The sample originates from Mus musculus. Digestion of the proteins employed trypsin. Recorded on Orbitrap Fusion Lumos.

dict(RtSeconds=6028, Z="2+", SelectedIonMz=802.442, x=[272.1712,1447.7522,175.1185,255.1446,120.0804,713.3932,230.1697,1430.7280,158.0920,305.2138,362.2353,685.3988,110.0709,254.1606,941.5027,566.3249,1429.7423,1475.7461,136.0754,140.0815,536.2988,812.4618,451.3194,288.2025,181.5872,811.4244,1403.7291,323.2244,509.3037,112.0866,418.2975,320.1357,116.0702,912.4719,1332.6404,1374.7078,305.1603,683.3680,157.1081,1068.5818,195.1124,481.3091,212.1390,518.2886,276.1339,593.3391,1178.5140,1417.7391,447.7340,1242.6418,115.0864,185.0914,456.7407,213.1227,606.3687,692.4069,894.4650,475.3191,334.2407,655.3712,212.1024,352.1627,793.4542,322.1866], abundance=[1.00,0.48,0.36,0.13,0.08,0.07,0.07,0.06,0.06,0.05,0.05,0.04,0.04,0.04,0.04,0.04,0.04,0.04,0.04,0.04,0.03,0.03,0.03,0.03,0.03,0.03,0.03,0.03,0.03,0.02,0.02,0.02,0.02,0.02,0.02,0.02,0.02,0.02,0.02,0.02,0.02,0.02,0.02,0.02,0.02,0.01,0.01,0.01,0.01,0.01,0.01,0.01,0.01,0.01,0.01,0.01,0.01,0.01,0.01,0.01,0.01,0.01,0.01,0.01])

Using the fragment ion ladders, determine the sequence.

The neutral mass calculated from the precursor m/z 802.442 and charge 2+ is 1602.869 Da.

For the y series, read from the C-terminus and start from water plus a proton (19.018):
y1 175.1185: +156.1007 = R
y2 322.1866: +147.0681 = F
y? 593.3391: +271.1525 = an open gap
y? 692.4069: +99.0678 = V
y? 793.4542: +101.0473 = T
y? 1068.5818: +275.1276 = possibly F + Q (order not shown)
y? 1242.6418: +174.0600 = a gap consistent with S + S
From the last y ion to the intact peptide (MH+): 361.23 = G with the terminal +304.21

b ladder from the N-terminus, baseline proton = 1.007:
b1 362.2353: +361.2280 = G with the terminal +304.21
b3 536.2988: +174.0635 = a gap consistent with S + S
b4 683.3680: +147.0692 = F
b5 811.4244: +128.0564 = Q
b6 912.4719: +101.0475 = T

Combined: [TMTpro]-G<174.0635>FQTV<271.1525>FR. These steps give only the mass of each gap.

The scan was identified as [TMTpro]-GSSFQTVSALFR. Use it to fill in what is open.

SS accounts for the 174.0635 gap (calc. 174.064).
SAL accounts for the 271.1525 gap (calc. 271.153).
Total: 1602.869 Da calculated, 1602.869 Da from the precursor.

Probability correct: 0.99
Annotated peaks: 112.0866 R-NH3 immonium; 120.0804 F immonium; 157.1081 y1-H2O; 158.0920 y1-NH3; 175.1185 y1; 305.1603 y2-NH3; 305.2138 whole tag; 322.1866 y2; 334.2407 a1; 362.2353 b1; 518.2886 b3-H2O; 536.2988 b3; 593.3391 y5; 655.3712 a4; 683.3680 b4; 692.4069 y6; 793.4542 y7; 811.4244 b5; 894.4650 b6-H2O; 912.4719 b6; 1068.5818 y9; 1242.6418 y11